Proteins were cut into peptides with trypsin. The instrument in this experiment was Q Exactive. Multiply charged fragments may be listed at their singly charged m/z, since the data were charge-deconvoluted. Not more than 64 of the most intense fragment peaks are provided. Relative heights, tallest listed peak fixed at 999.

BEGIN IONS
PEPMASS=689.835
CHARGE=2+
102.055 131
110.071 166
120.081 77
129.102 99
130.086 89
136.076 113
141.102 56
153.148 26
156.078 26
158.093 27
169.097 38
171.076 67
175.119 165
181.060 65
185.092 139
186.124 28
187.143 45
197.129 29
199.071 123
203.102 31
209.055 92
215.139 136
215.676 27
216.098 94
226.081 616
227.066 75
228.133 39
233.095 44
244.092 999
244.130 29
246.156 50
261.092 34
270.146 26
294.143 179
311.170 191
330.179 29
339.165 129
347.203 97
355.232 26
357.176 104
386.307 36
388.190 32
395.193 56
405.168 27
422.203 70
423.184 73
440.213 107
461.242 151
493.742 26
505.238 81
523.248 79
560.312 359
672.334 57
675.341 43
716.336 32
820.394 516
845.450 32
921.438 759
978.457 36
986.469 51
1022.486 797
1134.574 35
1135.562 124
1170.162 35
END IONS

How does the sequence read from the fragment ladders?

The precursor m/z of 689.835 at charge 2+ translates to a neutral mass of 1377.655 Da.

y series from the C-terminal end, starting value H2O + H+ (19.018):
y1 175.119: +156.101 = R
y2 246.156: +71.037 = A
y3 347.203: +101.047 = T
y4 461.242: +114.039 = N
y5 560.312: +99.070 = V
y7 820.394: +260.082 = a gap consistent with E + M
y8 921.438: +101.044 = T
y9 1022.486: +101.048 = T
y10 1135.562: +113.076 = L/I
Going from the last y ion to the whole peptide (MH+): 243.10 = a gap consistent with D + Q, or E + N, or G + W

The b series goes from the N-terminus, and its starting value is a proton (1.007):
b2 244.092: +243.085 = a gap consistent with D + Q, or E + N, or G + W
b3 357.176: +113.084 = L/I

These singly charged ions give only part of the sequence: <243.085>LTT<260.082>VNTAR. L is written for L/I.

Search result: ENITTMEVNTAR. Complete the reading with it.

The gap of 243.085 is EN, calculated 243.086.
The gap of 260.082 is ME, calculated 260.083.
The peptide's calculated mass is 1377.656 Da.

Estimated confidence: 0.99
Assignments: 102.055 a1, 158.093 y1-NH3, 175.119 y1, 185.092 internal TT-H2O, 187.143 internal IT-CO, 197.129 internal IT-H2O, 203.102 internal TT, 215.139 internal IT, 216.098 a2, 226.081 b2-H2O, 227.066 b2-NH3, 228.133 internal NI, 233.095 internal TM, 244.092 b2, 246.156 y2, 261.092 internal ME, 330.179 y3-NH3, 339.165 b3-H2O, 347.203 y3, 357.176 b3, 440.213 b4-H2O, 461.242 y4, 560.312 y5, 672.334 y6-NH3, 820.394 y7, 921.438 y8, 1022.486 y9, 1135.562 y10